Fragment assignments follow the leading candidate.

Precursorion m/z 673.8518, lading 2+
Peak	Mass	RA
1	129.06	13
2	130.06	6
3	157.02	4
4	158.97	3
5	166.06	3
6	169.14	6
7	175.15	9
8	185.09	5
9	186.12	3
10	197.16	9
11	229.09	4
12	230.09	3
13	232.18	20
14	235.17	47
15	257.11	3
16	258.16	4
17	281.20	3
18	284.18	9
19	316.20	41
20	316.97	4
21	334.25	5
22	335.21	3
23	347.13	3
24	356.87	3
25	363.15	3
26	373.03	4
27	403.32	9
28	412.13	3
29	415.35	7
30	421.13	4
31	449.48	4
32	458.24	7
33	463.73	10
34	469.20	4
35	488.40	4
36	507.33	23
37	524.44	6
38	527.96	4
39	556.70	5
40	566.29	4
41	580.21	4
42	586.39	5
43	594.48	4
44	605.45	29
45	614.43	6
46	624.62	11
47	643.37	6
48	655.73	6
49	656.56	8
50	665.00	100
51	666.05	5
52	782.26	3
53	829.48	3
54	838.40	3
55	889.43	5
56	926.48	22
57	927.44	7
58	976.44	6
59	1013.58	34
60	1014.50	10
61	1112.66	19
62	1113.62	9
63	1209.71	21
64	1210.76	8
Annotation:
m/z 175.15: y1
m/z 232.18: y2
m/z 235.17: b2
m/z 316.20: b3-18
m/z 334.25: b3
m/z 403.32: b4-18
m/z 415.35: y7^2
m/z 421.13: b4
m/z 458.24: y4
m/z 463.73: y8^2
m/z 507.33: y9^2
m/z 586.39: y5
m/z 605.45: y11^2
m/z 643.37: y6
m/z 665.00: p-18^2
m/z 829.48: y7
m/z 889.43: b8
m/z 926.48: y8
m/z 927.44: y8 13C
m/z 1013.58: y9
m/z 1014.50: y9 13C
m/z 1112.66: y10
m/z 1113.62: y10 13C
m/z 1209.71: y11
m/z 1210.76: y11 13C
Call: HPVSPWGKPEGR
How sure: secure
Modifications: none; Chemical formula: C61H91N19O16; Calculated monoisotopic mass: 1345.6891 Da; Explained intensity: 71%; Bond coverage: 10 of 11; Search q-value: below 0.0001; Protein's organism: Mycolicibacterium smegmatis

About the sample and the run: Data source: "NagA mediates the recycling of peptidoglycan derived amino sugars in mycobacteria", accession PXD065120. The origin of the sample is Mycolicibacterium smegmatis. The sample: material: whole cells; medium: Middlebrook 7H9; time: mid-exponential phase (OD600 0.8); genotype: wild type. Proteolysis: trypsin. Source instrument: Orbitrap Fusion. Fragments were measured at unit resolution, so match them within 0.5 m/z.